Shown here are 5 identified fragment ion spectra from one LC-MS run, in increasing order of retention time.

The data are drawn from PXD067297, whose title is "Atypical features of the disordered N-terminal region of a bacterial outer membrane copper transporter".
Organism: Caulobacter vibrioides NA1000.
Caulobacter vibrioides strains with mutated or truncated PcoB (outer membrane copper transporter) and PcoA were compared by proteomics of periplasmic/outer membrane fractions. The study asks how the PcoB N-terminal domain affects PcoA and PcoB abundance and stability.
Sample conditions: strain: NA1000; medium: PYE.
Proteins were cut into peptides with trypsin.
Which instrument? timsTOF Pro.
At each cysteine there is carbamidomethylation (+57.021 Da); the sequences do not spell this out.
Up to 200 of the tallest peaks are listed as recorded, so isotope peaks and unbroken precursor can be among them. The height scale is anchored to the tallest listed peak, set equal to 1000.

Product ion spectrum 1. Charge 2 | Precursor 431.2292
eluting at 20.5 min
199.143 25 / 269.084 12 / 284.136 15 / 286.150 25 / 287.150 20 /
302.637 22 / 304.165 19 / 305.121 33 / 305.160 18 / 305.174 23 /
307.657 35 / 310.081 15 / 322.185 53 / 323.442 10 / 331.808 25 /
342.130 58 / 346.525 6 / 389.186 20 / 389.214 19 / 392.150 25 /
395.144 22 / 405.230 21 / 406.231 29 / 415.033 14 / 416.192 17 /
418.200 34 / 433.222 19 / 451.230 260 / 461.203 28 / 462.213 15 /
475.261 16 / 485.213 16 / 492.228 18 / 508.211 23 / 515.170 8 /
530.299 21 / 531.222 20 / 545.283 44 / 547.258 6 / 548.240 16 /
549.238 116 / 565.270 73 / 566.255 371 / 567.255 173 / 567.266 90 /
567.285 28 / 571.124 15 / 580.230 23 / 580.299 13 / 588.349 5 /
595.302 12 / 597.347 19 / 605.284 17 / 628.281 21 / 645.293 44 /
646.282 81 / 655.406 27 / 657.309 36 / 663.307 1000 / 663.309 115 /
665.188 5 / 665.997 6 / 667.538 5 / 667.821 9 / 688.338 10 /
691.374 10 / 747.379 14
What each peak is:
199.143: b2
305.160: y2-17
322.185: y2
342.130: internal PDE
433.222: y3-18
451.230: y3
548.240: y4-18
566.255: y4
567.255: y4 iso1
645.293: y5-18
646.282: y5-17
663.309: y5
Proposed sequence: VVPDEFR (prob. 0.98)
Elemental formula: C39H60N10O12
Mass error: +5.4 ppm
Explained intensity: 36%
From protein: Beta-barrel assembly machine (BAM) protein BamF (bamF, A0A0H3C6G4)
Taxon: Caulobacter vibrioides

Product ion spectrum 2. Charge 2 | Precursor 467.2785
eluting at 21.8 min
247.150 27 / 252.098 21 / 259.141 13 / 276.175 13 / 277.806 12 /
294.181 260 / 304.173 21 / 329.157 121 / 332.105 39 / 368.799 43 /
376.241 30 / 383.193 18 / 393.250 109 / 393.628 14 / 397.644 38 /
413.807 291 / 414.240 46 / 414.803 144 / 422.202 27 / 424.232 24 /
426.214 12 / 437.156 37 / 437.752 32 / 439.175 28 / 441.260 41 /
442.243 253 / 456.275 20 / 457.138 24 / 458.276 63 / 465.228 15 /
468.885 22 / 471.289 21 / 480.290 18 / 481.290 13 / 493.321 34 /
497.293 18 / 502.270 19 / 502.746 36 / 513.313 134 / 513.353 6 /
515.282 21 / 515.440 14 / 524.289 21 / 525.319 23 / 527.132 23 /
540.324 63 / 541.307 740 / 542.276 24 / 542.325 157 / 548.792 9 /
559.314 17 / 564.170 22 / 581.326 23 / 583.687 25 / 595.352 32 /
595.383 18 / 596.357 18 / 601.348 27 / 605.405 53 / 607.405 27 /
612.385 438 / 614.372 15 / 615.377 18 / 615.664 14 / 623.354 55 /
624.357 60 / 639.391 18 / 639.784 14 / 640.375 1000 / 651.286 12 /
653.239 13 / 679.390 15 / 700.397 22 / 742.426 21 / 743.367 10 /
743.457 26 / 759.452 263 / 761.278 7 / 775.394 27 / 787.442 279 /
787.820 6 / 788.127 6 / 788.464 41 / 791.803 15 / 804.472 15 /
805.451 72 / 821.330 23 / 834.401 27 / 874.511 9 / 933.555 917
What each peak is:
294.181: y2
329.157: b3
393.250: y3
424.232: b4-18
442.243: b4
458.276: p-18^2
513.313: a5
524.289: b5-17
541.307: b5
605.405: y5
612.385: a6
623.354: b6-17
640.375: b6
759.452: y7-18
787.442: b7
933.555: p
Proposed sequence: RGDIVVFK (prob. 0.95)
Elemental formula: C43H72N12O11
Mass error: -2.0 ppm
Explained intensity: 68%
From protein: Signal peptidase I (CCNA_01629, A0A0H3C8K1)
Taxon: Caulobacter vibrioides

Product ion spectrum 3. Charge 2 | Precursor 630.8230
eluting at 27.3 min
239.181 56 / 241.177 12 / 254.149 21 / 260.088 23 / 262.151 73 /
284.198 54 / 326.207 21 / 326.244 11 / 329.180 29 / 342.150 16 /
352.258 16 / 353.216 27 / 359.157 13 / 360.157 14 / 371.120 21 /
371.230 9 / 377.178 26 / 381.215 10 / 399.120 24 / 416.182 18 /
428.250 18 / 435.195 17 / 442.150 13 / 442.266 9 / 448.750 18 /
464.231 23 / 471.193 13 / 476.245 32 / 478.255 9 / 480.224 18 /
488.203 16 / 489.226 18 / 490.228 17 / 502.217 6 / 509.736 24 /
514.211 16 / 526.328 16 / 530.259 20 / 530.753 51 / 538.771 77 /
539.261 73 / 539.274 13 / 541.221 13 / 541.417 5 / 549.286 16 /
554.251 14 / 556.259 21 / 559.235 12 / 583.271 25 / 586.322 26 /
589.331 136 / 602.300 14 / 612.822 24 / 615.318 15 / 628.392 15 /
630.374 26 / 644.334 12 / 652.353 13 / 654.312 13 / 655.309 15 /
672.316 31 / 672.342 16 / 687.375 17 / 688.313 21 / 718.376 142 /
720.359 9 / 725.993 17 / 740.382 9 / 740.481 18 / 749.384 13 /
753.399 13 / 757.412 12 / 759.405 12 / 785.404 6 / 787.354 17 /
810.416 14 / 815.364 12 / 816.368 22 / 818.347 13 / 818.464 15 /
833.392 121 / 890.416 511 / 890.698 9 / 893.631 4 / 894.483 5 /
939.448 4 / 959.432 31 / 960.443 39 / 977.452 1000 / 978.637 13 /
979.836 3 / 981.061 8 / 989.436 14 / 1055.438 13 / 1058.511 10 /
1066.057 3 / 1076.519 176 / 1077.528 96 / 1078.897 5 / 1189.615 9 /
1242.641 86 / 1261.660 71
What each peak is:
260.088: internal SGD
262.151: y2
284.198: b3
353.216: b4-18
359.157: internal VSGD
360.157: y3-17
371.230: b4
377.178: y3
428.250: b5
476.245: y4
480.224: y9-18^2
489.226: y9^2
530.259: y10-17^2
538.771: y10^2
539.274: y10^2 iso1
589.331: y5
654.312: b7-18
672.316: b7
718.376: y6
757.412: a8
785.404: b8
816.368: y7-17
833.392: y7
890.416: y8
959.432: y9-18
960.443: y9-17
977.452: y9
1058.511: y10-18
1076.519: y10
1077.528: y10 iso1
1189.615: y11
Proposed sequence: ALVSGDELVDSR (prob. 0.99)
Elemental formula: C52H89N15O21
Mass error: -3.4 ppm
Explained intensity: 68%
From protein: Protein translocase subunit SecD (secD, A0A0H3C9Q4)
Taxon: Caulobacter vibrioides

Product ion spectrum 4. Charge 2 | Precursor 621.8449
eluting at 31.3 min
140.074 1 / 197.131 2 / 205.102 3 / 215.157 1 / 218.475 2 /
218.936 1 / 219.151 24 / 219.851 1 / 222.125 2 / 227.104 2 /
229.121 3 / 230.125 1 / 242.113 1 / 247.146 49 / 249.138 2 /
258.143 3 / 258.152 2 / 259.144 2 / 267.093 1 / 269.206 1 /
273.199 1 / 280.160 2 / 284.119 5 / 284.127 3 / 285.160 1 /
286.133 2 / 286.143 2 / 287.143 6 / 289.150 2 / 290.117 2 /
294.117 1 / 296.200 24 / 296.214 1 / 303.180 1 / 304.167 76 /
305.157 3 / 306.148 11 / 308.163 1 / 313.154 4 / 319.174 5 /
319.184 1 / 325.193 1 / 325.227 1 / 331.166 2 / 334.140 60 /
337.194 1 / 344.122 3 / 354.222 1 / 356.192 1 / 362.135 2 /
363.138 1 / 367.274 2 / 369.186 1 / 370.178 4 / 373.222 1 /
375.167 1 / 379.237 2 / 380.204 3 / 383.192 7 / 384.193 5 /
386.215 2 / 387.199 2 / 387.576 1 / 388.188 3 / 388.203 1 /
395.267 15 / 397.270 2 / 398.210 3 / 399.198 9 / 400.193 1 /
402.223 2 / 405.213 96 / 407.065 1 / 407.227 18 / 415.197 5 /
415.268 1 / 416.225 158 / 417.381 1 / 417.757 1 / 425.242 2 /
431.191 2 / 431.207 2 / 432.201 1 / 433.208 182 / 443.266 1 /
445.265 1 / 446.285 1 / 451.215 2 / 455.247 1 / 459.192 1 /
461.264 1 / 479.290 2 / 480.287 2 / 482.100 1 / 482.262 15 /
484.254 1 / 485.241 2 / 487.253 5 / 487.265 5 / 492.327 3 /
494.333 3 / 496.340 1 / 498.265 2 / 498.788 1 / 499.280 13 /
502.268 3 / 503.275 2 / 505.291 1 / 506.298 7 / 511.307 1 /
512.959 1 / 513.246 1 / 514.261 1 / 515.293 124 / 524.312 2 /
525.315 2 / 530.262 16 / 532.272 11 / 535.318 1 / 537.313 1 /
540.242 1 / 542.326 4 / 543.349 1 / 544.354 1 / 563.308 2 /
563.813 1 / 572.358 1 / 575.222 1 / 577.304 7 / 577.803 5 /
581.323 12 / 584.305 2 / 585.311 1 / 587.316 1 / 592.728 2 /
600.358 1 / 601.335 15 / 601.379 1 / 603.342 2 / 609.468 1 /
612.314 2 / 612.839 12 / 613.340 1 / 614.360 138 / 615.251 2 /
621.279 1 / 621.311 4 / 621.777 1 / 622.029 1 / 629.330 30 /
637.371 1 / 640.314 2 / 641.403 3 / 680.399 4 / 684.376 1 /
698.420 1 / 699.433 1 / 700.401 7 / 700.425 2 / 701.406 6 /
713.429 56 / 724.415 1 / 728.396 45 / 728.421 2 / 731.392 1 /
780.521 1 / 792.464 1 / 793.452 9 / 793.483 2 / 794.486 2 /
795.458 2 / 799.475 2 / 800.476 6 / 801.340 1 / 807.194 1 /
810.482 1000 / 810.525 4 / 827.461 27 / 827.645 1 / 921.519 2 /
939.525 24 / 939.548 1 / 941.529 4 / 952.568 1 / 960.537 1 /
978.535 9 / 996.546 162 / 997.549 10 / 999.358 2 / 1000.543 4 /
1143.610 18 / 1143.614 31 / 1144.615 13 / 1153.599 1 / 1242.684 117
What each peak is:
219.151: a2
227.104: internal EP
242.113: internal PSG
247.146: b2
304.167: b3
319.174: y3
334.140: internal FGE
383.192: internal GEPV
395.267: internal PVVV
398.210: y4-18
399.198: y4-17
405.213: a4
415.197: b4-18
416.225: y4
425.242: internal EPVV
431.191: internal FGEP
433.208: b4
461.264: y9-18^2
498.265: y5-17
502.268: a5
503.275: a5 iso1
515.293: y5
530.262: b5
563.308: y11-18^2
563.813: y11-18^2 iso1
601.335: a6
612.839: p-18^2
613.340: p-18^2 iso1
614.360: y6
629.330: b6
700.401: a7
701.406: a7 iso1
713.429: y7
728.396: b7
793.452: y8-17
799.475: a8
810.482: y8
827.461: b8
921.519: y9-18
939.525: y9
978.535: y10-18
996.546: y10
997.549: y10 iso1
1143.614: y11
1144.615: y11 iso1
1242.684: p
Proposed sequence: VFGEPVVVPSGR (prob. 0.99)
Elemental formula: C57H91N15O16
Mass error: -1.3 ppm
Explained intensity: 87%
From protein: Uncharacterized protein (CCNA_02523, A0A0H3CA02)
Taxon: Caulobacter vibrioides

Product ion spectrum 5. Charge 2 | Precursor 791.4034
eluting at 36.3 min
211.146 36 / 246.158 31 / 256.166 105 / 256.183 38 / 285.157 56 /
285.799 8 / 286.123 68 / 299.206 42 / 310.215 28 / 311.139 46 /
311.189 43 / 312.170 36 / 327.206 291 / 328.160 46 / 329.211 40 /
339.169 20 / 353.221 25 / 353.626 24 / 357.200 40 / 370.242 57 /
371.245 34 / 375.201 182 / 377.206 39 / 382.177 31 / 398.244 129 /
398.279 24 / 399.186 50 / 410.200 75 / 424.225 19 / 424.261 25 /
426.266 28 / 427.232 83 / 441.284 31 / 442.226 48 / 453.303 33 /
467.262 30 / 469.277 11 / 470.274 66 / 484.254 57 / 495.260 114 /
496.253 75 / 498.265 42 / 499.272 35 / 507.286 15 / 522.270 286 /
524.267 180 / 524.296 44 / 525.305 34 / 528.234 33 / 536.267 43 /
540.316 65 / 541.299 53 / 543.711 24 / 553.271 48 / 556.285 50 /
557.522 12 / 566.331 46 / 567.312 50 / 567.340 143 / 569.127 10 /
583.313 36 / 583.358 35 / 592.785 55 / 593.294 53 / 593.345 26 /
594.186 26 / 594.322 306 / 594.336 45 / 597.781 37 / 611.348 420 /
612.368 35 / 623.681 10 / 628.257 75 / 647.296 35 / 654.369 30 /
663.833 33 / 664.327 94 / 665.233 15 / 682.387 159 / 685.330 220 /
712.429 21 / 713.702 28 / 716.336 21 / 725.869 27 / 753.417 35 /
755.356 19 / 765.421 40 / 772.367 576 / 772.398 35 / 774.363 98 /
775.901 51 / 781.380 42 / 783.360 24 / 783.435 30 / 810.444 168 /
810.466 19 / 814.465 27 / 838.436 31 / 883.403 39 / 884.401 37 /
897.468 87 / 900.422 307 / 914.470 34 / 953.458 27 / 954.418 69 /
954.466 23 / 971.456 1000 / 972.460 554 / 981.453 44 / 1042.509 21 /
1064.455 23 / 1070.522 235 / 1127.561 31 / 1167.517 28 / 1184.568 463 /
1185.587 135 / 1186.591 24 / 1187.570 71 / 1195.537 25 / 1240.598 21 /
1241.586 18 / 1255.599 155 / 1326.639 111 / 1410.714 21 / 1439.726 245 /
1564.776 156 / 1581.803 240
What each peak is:
246.158: y2
256.166: b3
285.157: internal ANV
299.206: a4
311.139: internal YF
327.206: b4
370.242: a5
375.201: y3
398.244: b5
495.260: b6-17
522.270: y4
583.358: a7
592.785: y10^2
593.345: b7-18
594.322: b7-17
611.348: b7
663.833: y12^2
682.387: b8
685.330: y5
772.367: y6
810.444: b9
883.403: y7-17
884.401: y7-17 iso1
897.468: b10
900.422: y7
953.458: y8-18
954.418: y8-17
954.466: y8-18 iso1
971.456: y8
972.460: y8 iso1
1070.522: y9
1184.568: y10
1255.599: y11
1326.639: y12
1439.726: y13
1581.803: p
Proposed sequence: AALAANVAQSYFEAR (prob. 0.99)
Elemental formula: C70H108N20O22
Mass error: -1.6 ppm
Explained intensity: 64%
From protein: Outer membrane protein oprM (CCNA_03299, A0A0H3CB93)
Taxon: Caulobacter vibrioides